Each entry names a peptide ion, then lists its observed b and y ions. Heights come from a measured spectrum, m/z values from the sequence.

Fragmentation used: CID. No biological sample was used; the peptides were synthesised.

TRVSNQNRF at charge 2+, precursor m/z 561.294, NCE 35
166.086 4 y(1)
258.156 21 b(2)
322.187 11 y(2)
357.224 23 b(3)
432.720 22 y(7)++
436.230 16 y(3)
444.257 15 b(4)
478.755 100 b(8)++
510.770 35 y(8)++
678.332 2 y(5)
686.358 43 b(6)
765.364 24 y(6)
800.401 21 b(7)
864.432 57 y(7)
1020.533 5 y(8)

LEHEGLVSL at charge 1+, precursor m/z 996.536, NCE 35
318.202 1 y(3)
380.193 2 b(3)
431.286 1 y(4)
488.308 1 y(5)
509.235 6 b(4)
566.257 6 b(5)
617.350 1 y(6)
679.341 38 b(6)
754.409 19 y(7)
778.409 100 b(7)
865.441 29 b(8)
883.452 2 y(8)

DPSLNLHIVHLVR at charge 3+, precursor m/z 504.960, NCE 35
175.119 1 y(1)
194.139 1 y(3)++
213.087 5 b(2)
262.669 5 y(4)++
274.187 2 y(2)
300.119 13 b(3)
312.203 3 y(5)++
368.745 6 y(6)++
387.271 5 y(3)
389.198 2 b(7)++
413.203 10 b(4)
437.275 18 y(7)++
445.740 3 b(8)++
493.817 42 y(8)++
495.274 5 b(9)++
524.330 12 y(4)
527.246 2 b(5)
550.838 100 y(9)++
563.804 3 b(10)++
607.380 62 y(10)++
620.346 1 b(11)++
623.399 11 y(5)
640.330 2 b(6)
650.896 68 y(11)++
669.880 1 b(12)++
699.422 2 y(12)++
736.483 5 y(6)
777.389 4 b(7)
873.542 2 y(7)
890.473 1 b(8)
986.626 1 y(8)
989.541 1 b(9)
1100.669 1 y(9)
1126.600 1 b(10)

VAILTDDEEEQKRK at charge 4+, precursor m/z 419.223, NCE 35
144.441 1 y(3)+++
147.113 1 y(1)
152.111 1 y(2)++
171.113 30 b(2)
187.127 1 y(4)+++
216.158 1 y(3)++
230.142 1 y(5)+++
273.156 1 y(6)+++
280.187 3 y(4)++
284.197 29 b(3)
303.214 1 y(2)
316.170 5 y(7)+++
344.709 7 y(5)++
354.512 54 y(8)+++
397.281 48 b(4)
409.230 32 y(6)++
426.537 23 y(10)+++
431.309 1 y(3)
498.329 9 b(5)
559.367 1 y(4)
588.778 100 y(9)++
613.356 9 b(6)
639.302 82 y(10)++
688.410 7 y(5)
695.844 39 y(11)++
728.383 3 b(7)
752.386 1 y(12)++
764.386 1 b(13)++
817.453 1 y(6)
857.425 1 b(8)
946.495 1 y(7)
986.468 1 b(9)
1061.522 1 y(8)

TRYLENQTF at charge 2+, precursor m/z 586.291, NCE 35
166.086 1 y(1)
258.156 5 b(2)
267.134 13 y(2)
332.177 1 b(5)++
389.198 1 b(6)++
395.193 3 y(3)
421.219 3 b(3)
453.227 6 b(7)++
503.751 100 b(8)++
509.235 10 y(4)
534.303 12 b(4)
638.278 5 y(5)
663.346 23 b(5)
751.362 1 y(6)
777.389 8 b(6)
905.448 25 b(7)
914.425 8 y(7)
1006.495 15 b(8)
1070.526 1 y(8)

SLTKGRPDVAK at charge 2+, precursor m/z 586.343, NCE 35
201.123 21 b(2)
218.150 12 y(2)
244.147 2 b(5)++
302.171 7 b(3)
317.218 77 y(3)
343.203 5 y(6)++
371.714 15 y(7)++
428.238 24 b(8)++
430.266 9 b(4)
432.245 2 y(4)
435.761 17 y(8)++
477.772 39 b(9)++
486.285 100 y(9)++
487.287 53 b(5)
513.291 48 b(10)++
529.298 81 y(5)
542.827 39 y(10)++
643.389 34 b(6)
685.399 13 y(6)
740.441 3 b(7)
742.421 73 y(7)
855.468 99 b(8)
870.516 30 y(8)
954.537 36 b(9)
971.563 14 y(9)
1025.574 60 b(10)